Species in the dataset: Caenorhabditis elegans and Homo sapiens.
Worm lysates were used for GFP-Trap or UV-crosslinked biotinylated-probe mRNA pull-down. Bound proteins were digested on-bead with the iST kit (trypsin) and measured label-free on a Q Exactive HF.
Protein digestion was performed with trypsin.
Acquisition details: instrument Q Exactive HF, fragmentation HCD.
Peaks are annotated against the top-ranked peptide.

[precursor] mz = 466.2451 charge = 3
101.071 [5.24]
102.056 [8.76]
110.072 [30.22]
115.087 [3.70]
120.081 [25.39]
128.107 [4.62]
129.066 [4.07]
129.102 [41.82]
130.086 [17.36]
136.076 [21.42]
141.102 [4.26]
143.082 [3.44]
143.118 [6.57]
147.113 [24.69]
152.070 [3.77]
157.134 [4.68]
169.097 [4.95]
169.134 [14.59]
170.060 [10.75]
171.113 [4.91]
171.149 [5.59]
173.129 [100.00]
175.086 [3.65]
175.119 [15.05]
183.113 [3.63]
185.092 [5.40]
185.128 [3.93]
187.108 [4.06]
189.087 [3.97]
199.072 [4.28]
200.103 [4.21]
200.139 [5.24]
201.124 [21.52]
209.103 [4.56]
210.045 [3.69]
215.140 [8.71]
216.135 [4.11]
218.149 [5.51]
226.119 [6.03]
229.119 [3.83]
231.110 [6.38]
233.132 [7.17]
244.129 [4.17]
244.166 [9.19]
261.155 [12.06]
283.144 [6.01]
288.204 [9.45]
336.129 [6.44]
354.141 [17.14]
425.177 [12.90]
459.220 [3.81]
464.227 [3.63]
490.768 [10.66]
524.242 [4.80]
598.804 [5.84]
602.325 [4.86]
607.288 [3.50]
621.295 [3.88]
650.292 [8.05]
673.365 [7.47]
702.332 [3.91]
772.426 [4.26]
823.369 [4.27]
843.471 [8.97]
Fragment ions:
  147.113 y1
  261.155 y2
  602.325 y5
  673.365 y6
  772.426 y7
  843.471 y8
  490.768 y9(2+)
  598.804 y11(2+)
  201.124 b2
  129.102 y1-18
  130.086 y1-17
  244.129 y2-17
  183.113 b2-18
  607.288 b6-18
  173.129 a2
  143.118 internal AV-28
  171.113 internal AV
  209.103 internal HA
  336.129 internal SEH-18
  354.141 internal SEH
  425.177 internal SEHA
  102.056 imm E
  110.072 imm H
Sequence: SLSEHAVANNLNK
Est. probability: 99%
Lower-ranked matches: -
Modifications: none; Formula: C58H97N19O21; Calculated monoisotopic mass: 1395.7106 Da; Mass error: +2.0 ppm; Cleavages seen: 8 of 12; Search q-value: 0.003; Source protein: Acetyl-CoA hydrolase (acer-1, Q18599); Protein positions: 71-83; Taxon: Caenorhabditis elegans; Precursor neutral mass: 1395.713 Da; Order not fixed by the main ion series: S1-L2, S3-E4, N9-L11